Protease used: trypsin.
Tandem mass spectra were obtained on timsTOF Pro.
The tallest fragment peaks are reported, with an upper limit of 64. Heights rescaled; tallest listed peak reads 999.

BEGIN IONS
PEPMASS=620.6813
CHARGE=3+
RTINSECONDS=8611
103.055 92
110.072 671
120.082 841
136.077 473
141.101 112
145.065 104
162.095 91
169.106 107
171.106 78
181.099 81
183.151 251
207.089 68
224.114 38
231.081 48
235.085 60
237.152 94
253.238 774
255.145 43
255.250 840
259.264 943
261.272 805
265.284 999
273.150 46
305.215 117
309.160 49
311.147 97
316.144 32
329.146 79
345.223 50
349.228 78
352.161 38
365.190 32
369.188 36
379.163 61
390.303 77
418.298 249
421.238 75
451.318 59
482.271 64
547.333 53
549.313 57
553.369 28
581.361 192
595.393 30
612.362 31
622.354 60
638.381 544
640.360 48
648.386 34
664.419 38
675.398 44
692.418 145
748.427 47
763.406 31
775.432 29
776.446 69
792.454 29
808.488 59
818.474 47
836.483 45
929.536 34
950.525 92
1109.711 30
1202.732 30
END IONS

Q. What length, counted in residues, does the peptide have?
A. It contains 14 residues.

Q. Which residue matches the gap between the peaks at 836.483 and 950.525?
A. Gap of 114.042 observed, consistent with residue mass 114.043 for asparagine (N).

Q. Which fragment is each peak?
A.
m/z 255.145: y2
m/z 369.188: y3
m/z 482.271: y4
m/z 418.298: b1
m/z 581.361: b2
m/z 638.381: b3
m/z 836.483: b5
m/z 950.525: b6
m/z 352.161: y3-NH3
m/z 818.474: b5-H2O
m/z 390.303: a1
m/z 553.369: a2
m/z 808.488: a5
m/z 365.190: int. INH
m/z 110.072: imm H
m/z 120.082: imm F
m/z 136.077: imm Y
m/z 305.215: whole tag

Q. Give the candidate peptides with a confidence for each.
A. [TMTpro]-LYGPTNFAPIINHV
Confidence: 99%

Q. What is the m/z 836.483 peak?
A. The identity of the m/z 836.483 peak is b5: the first 5 residues (LYGPT), charge 1+.

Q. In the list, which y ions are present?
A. y2, y3 and y4.